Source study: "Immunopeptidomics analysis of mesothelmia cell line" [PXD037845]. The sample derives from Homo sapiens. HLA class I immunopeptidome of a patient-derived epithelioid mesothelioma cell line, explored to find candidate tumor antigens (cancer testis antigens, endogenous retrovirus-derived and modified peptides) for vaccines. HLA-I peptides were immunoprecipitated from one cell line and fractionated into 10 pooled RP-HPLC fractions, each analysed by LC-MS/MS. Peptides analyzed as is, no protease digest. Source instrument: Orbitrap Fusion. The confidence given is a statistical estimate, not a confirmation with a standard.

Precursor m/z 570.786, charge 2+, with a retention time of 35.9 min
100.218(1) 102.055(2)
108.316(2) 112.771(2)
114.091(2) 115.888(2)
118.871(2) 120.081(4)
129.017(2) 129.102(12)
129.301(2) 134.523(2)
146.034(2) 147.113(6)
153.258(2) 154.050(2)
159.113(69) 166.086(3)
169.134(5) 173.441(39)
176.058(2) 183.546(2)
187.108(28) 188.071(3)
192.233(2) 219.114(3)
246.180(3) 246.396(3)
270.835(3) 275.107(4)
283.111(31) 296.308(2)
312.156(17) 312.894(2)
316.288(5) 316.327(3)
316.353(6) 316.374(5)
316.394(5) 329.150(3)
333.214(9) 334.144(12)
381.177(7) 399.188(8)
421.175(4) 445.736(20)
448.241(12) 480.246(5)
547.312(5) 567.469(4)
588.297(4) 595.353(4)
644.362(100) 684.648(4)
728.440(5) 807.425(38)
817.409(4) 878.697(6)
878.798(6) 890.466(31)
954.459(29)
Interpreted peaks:
y1: 147.113
y2: 246.180
y3: 333.214
y4: 448.241
y5: 547.312
y6: 644.362
y7: 807.425
y8: 954.459
b2: 187.108
b3: 334.144
y1-H2O: 129.102
y8-CH4SO: 890.466
a2: 159.113
int(PVD): 312.156
int(PVDS): 399.188
Match: SVM(ox)YPVDSVK, probability 0.99
Mods: oxidation on M3; Chemical formula: C50H81N11O17S; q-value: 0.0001; From protein: Mitoferrin-1 (SLC25A37, Q9NYZ2); Location: 61-70; Organism: Homo sapiens; Measured neutral mass: 1139.557 Da; Stretches of unproven order: S1-V2